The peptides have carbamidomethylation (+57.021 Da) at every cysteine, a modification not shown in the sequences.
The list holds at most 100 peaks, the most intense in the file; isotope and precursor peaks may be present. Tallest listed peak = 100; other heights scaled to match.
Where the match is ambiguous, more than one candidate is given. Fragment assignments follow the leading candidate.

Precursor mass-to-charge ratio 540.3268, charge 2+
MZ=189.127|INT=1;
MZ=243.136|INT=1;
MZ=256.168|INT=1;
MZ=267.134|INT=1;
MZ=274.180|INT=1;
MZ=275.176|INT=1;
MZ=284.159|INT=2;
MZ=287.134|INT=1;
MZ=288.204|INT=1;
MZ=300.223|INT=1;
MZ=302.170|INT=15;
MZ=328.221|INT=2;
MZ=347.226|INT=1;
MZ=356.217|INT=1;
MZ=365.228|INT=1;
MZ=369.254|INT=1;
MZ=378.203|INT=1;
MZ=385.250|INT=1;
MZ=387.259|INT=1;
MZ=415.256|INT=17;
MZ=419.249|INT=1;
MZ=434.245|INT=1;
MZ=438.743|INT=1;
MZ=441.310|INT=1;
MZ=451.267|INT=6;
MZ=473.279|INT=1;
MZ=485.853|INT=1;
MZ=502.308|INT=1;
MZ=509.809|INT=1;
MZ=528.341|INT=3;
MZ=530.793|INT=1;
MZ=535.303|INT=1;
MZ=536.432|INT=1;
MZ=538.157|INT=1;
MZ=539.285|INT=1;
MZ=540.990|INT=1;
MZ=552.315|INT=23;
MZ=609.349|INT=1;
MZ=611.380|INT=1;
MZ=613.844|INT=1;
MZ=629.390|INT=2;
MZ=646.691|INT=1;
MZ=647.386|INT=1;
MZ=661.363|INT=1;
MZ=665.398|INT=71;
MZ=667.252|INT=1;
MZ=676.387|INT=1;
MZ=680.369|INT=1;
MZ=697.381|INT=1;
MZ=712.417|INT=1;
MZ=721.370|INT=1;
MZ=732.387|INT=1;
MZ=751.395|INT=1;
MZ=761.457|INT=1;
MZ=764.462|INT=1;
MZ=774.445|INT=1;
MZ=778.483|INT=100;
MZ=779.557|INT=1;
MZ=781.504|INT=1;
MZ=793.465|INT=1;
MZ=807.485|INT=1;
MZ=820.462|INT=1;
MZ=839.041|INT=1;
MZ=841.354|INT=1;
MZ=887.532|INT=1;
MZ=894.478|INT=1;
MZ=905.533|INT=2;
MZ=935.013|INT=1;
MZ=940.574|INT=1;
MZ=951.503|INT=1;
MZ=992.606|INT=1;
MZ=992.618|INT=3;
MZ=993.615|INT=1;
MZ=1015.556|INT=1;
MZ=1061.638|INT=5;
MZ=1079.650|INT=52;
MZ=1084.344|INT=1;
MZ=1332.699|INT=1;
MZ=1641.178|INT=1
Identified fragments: 288.204 y2; 451.267 y3; 552.315 y4; 665.398 y5; 778.483 y6; 992.618 y7; 302.170 b2; 415.256 b3; 528.341 b4; 629.390 b5; 905.533 b7; 434.245 y3-NH3; 647.386 y5-H2O; 761.457 y6-NH3; 284.159 b2-H2O; 611.380 b5-H2O; 774.445 b6-H2O; 887.532 b7-H2O; 274.180 a2; 387.259 a3; 1079.650 precursor; 328.221 internal K[+86.0368]I; 378.203 internal ITY; 441.310 internal K[+86.0368]II; 993.615 y7 iso1
ID: SK[+86.0368]IITYIR (0.90)
Matched intensity: 90% | Protein match: Lysine--tRNA ligase (Kars1, Q99MN1)

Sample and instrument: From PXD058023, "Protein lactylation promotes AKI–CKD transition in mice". Species: Mus musculus. Experimental condition: material: kidney. The peptides come from proteins digested with trypsin. For these measurements the instrument was timsTOF Pro. Peaks come from MaxQuant's processed lists, in which most multiply charged fragments are given as 1+.